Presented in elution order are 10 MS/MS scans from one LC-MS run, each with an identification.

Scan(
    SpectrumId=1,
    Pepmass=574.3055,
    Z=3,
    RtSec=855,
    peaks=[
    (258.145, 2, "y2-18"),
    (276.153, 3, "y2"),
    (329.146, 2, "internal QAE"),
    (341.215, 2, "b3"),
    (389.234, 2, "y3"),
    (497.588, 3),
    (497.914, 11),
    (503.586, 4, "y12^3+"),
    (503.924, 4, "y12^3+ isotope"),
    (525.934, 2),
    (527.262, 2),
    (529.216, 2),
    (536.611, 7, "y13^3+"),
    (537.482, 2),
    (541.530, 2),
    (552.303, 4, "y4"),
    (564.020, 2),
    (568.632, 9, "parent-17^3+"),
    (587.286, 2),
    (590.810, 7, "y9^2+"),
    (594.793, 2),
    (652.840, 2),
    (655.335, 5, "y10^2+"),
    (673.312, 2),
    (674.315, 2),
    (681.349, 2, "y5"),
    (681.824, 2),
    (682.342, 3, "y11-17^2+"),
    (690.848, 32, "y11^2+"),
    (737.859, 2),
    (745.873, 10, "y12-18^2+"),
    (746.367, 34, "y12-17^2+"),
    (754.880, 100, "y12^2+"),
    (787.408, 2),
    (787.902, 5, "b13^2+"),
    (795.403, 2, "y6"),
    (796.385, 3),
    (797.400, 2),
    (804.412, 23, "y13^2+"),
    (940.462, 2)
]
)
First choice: LVQAEKEKNEYLEK
Reliability: firm
PTMs: none
Error: -5.6 ppm
Explained intensity: 85%

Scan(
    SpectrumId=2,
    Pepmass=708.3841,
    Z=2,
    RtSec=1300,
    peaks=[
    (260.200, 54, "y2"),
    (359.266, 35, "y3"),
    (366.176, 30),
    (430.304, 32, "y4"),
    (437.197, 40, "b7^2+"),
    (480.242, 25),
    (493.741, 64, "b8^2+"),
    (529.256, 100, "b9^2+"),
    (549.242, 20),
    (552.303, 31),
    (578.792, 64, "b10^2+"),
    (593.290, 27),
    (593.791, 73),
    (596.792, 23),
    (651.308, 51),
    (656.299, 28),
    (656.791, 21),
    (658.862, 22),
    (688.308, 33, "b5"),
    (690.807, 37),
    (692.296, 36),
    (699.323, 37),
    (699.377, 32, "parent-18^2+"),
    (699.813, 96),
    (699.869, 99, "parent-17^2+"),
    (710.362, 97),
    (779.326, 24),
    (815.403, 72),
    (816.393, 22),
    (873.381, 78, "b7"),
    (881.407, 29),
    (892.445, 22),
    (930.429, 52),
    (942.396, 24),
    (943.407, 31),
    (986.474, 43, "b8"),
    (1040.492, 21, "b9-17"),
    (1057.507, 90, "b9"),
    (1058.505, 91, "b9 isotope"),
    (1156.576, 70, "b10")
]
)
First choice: RIEC(+57.02)EQGLAVIK
Reliability: good
PTMs: carbamidomethylation on C4
Error: -4.6 ppm
Explained intensity: 50%

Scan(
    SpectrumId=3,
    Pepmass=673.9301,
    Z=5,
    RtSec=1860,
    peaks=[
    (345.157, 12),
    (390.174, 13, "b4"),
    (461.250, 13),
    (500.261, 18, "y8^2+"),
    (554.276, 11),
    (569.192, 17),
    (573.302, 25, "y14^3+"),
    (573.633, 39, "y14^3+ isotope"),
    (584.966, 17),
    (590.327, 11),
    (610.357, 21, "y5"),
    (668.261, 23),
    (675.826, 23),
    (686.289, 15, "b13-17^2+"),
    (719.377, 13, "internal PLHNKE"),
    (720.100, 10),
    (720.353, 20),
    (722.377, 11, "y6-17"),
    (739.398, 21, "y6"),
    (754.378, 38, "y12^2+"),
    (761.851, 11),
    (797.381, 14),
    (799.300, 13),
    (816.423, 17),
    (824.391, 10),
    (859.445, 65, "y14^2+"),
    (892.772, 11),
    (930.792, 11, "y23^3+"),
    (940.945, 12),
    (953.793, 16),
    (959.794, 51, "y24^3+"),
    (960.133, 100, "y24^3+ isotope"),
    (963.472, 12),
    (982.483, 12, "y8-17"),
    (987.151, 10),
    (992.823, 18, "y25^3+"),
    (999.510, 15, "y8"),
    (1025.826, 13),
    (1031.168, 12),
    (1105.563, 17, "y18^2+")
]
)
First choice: FGANVSDNDHVMTFLPLHNKEPYETAYKK
Reliability: good
PTMs: none
Error: -1.3 ppm
Explained intensity: 62%

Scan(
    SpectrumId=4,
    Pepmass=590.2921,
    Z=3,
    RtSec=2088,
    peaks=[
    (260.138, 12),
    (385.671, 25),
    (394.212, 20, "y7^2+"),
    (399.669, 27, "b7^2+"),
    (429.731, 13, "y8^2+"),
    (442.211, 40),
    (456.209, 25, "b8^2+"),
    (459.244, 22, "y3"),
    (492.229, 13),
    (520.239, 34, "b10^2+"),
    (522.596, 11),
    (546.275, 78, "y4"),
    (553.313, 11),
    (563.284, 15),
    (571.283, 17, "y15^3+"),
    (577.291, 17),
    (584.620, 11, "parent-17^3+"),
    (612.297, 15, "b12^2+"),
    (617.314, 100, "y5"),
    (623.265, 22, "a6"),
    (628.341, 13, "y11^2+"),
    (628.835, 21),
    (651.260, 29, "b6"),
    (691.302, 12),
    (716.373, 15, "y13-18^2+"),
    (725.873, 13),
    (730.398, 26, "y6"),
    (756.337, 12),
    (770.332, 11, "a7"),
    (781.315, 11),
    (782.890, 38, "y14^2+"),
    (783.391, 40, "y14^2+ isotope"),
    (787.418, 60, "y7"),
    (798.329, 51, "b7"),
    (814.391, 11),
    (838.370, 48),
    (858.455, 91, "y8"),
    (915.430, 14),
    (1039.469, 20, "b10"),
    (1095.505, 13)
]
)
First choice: GFDGHHFIAGLASHFR
Reliability: firm
PTMs: none
Error: -2.8 ppm
Explained intensity: 72%

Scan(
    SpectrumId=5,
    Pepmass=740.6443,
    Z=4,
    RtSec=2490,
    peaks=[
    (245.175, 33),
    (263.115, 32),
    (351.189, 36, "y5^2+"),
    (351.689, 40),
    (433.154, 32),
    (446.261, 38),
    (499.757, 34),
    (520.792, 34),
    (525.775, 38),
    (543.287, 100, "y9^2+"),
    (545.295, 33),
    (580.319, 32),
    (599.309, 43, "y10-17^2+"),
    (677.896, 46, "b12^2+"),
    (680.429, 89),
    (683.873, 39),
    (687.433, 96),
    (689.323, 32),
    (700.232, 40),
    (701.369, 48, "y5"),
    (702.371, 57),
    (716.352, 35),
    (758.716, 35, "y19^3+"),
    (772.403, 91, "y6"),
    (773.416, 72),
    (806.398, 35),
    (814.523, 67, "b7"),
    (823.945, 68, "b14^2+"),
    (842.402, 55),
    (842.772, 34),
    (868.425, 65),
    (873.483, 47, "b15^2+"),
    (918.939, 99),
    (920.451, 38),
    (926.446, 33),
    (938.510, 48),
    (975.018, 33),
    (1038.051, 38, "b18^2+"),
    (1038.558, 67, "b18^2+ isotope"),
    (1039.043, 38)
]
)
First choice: RLLGFVKPNVTEYEVEAELAHEFIR
Reliability: good
PTMs: none
Error: -4.1 ppm
Explained intensity: 35%

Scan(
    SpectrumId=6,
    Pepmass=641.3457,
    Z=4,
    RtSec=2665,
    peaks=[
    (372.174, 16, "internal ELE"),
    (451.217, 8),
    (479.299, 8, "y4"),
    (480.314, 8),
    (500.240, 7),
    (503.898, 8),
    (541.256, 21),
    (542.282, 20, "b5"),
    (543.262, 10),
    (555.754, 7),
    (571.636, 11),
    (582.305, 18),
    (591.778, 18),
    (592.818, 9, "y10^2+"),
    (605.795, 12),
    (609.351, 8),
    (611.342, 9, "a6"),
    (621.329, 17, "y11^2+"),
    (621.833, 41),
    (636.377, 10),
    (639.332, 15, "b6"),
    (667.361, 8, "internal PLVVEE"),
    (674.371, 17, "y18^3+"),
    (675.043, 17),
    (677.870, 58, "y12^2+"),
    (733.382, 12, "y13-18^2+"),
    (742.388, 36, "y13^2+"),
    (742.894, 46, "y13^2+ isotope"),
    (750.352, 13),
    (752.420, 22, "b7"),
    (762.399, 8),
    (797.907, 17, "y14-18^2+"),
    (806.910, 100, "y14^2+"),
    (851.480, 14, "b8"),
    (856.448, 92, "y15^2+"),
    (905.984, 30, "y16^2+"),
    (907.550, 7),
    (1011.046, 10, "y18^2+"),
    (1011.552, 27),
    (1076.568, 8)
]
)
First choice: AVELEPLVVEELGDYGKELFGKK
Reliability: good
PTMs: none
Error: -3.6 ppm
Explained intensity: 67%

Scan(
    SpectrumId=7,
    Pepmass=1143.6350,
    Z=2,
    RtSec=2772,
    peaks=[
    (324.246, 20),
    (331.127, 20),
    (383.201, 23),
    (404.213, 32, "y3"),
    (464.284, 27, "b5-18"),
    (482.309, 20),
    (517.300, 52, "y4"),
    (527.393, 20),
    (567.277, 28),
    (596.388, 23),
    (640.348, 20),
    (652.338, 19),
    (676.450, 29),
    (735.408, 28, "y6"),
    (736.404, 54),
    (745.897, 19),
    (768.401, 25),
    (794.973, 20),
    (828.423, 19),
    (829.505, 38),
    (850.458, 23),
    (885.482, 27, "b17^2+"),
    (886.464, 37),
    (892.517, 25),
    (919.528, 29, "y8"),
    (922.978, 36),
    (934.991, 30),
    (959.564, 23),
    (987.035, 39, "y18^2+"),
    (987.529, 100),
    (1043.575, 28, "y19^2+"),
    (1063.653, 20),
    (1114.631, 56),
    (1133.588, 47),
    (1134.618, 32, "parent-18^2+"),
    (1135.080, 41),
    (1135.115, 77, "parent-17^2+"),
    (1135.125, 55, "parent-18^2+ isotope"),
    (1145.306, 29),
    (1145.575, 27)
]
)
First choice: ISLPALTEKDIADAIFAIEQK
Reliability: good
PTMs: none
Error: +1.6 ppm
Explained intensity: 32%

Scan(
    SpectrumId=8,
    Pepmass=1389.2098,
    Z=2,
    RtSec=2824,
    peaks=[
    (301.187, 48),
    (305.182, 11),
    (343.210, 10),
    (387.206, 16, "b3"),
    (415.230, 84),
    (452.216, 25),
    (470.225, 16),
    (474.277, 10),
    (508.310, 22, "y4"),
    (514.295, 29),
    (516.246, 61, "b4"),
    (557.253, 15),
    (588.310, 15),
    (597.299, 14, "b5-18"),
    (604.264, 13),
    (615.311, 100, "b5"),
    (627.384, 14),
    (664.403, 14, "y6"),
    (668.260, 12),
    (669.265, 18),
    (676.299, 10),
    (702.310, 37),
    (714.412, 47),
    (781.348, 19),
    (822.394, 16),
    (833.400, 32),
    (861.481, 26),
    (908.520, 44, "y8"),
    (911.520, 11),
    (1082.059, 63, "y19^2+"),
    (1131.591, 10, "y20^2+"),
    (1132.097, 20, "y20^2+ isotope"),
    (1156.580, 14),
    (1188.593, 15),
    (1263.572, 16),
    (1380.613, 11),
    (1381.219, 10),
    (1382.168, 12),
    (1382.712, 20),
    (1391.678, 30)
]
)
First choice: SWLEVPENSDFPIQNIPFGVFLTK
Reliability: good
PTMs: none
Error: -2.2 ppm
Explained intensity: 36%

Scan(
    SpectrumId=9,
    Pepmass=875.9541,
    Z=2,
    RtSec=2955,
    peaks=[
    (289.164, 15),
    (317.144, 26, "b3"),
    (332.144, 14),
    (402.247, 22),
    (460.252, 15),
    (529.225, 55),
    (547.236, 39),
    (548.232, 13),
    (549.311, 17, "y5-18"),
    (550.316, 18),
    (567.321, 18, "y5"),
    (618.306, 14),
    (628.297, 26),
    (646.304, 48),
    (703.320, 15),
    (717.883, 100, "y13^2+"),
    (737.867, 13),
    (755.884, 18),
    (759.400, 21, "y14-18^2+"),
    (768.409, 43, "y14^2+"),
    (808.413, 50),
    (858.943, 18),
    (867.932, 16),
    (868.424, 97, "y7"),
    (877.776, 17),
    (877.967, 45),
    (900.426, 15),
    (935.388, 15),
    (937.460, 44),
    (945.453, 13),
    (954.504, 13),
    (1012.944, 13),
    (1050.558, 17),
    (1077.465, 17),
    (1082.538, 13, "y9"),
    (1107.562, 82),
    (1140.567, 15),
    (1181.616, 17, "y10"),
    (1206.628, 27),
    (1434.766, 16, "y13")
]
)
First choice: NTTPGVVLTWDYVTGK
Reliability: good
PTMs: none
Error: -0.1 ppm
Explained intensity: 33%
Likely interfering peptide: TNTTEVGLEMQFLNR, charge 2, m/z 876.93; its peaks: y2 289.164, y3 402.247, b5 547.236, b6 646.304, b7 703.320, y6 808.413, y7 937.460, b9 945.453, y9 1107.562, y10 1206.628

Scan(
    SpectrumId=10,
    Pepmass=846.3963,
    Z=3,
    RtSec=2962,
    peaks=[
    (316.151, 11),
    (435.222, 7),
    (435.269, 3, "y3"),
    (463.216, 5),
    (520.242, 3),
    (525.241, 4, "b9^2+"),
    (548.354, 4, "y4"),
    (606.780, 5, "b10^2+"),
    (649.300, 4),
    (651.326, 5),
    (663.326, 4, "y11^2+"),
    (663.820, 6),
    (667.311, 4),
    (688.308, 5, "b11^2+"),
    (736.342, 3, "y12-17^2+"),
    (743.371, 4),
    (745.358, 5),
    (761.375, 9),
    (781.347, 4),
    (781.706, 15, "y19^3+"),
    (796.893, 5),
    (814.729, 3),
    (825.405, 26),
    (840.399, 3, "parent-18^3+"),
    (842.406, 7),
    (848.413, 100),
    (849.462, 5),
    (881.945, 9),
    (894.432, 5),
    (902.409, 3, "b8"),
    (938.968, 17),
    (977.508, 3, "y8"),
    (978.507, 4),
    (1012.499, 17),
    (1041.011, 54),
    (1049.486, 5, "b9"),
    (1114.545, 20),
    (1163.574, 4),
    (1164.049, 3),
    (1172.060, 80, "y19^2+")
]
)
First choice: GHLGDFQFFYYGQENGEIIFR
Reliability: good
PTMs: none
Error: -5.5 ppm
Explained intensity: 28%

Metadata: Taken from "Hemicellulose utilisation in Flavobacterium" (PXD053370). The analysed material came from Flavobacterium sp. F52. Conditions of this sample: strain: DSM2064 (UW101); material: whole cells; medium: minimal A medium with xyloglucan. Digestion of the proteins employed trypsin. Data acquired on Orbitrap Fusion.